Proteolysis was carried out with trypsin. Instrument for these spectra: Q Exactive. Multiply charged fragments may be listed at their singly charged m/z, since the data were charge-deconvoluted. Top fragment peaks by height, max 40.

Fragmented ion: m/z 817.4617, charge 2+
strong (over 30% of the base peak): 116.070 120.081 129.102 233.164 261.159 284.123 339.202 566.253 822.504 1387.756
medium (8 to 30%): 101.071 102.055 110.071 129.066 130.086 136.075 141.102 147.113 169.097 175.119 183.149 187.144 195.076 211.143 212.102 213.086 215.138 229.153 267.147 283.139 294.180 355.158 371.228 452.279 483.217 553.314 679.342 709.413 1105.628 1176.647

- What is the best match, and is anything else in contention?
  - KLEPIQLPADAQTLP	almost certain, 99%

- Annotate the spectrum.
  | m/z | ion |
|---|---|
| 101.071 | imm. Q |
| 102.055 | imm. E |
| 116.070 | y1 |
| 211.143 | y2-H2O |
| 229.153 | y2 |
| 284.123 | internal PAD |
| 339.202 | internal PIQ |
| 355.158 | internal PADA |
| 371.228 | b3 |
| 483.217 | internal PADAQ |
| 553.314 | b10(2+) |
| 709.413 | b6 |
| 822.504 | b7 |
| 1105.628 | b10 |
| 1176.647 | b11 |
| 1387.756 | b13-H2O |

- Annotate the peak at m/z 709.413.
  m/z 709.413 = b6; the first 6 residues (KLEPIQ), charge 1+.

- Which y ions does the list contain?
  y1 and y2.

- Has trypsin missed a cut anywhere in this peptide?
  It contains 1, located after K1.